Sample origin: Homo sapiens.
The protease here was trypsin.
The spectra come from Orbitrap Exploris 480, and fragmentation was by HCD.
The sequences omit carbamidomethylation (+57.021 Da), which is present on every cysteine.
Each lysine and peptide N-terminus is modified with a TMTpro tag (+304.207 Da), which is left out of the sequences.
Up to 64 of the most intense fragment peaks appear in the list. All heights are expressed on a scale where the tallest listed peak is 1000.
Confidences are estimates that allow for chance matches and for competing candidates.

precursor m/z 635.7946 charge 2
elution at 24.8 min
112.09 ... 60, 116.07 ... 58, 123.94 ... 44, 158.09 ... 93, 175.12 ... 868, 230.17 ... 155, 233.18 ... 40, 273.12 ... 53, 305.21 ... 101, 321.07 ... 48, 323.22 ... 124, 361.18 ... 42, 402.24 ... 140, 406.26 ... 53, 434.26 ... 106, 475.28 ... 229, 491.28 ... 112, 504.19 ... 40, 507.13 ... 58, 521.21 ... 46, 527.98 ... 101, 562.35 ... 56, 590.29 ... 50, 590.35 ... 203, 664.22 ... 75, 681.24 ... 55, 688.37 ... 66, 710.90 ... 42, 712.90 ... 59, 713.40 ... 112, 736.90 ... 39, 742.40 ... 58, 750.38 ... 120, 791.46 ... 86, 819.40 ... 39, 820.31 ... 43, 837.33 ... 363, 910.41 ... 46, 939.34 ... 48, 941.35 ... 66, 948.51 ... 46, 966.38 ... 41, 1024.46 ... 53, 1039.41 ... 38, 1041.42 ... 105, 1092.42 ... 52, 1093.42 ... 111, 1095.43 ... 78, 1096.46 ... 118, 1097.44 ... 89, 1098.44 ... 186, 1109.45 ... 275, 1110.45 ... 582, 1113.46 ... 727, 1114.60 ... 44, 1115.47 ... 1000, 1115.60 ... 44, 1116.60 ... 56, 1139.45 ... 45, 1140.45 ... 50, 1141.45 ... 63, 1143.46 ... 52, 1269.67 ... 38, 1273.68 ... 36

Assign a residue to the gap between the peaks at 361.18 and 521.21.
The separation is 160.03, consistent with cysteine (C) with carbamidomethylation at residue mass 160.03.

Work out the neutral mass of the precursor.
1269.575 Da, obtained as 2 × (m/z − 1.00728).

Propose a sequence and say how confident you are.
Q(deam)GVCCADR
ID confidence: 0.99

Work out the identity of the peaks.
112.09  immonium R-NH3
158.09  y1-NH3
175.12  y1
273.12  y2-NH3
305.21  whole tag
361.18  y3
406.26  a1
434.26  b1
491.28  b2
504.19  y4-NH3
507.13  internal CCAD
521.21  y4
562.35  a3
590.35  b3
664.22  y5-NH3
681.24  y5
750.38  b4
820.31  y7-NH3
837.33  y7
910.41  b5